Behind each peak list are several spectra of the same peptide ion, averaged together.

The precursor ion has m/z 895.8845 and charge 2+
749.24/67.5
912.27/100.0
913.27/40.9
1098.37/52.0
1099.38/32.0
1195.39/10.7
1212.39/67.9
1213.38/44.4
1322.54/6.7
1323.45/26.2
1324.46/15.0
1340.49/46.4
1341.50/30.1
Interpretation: YSTVQNWYSGDEEGR
Reliability: 90%
Modified residues: none | Chemical formula: C77H107N21O29 | Monoisotopic mass: 1789.7544 Da | Explained intensity: 100% | Bonds covered: 5 of 14 | Stretches of unproven order: Y1-V4, S9-R15
What each peak is:
  749.24 y7
  912.27 y8
  1098.37 y9
  1212.39 y10
  1340.49 y11
  1195.39 y10-NH3
  1322.54 y11-H2O
  1323.45 y11-NH3
  913.27 y8 iso1
  1099.38 y9 iso1
  1213.38 y10 iso1
  1324.46 y11-NH3 iso1
  1341.50 y11 iso1

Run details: Sample from Zea mays. These are HCD spectra. Fragment tolerance: 0.5 m/z.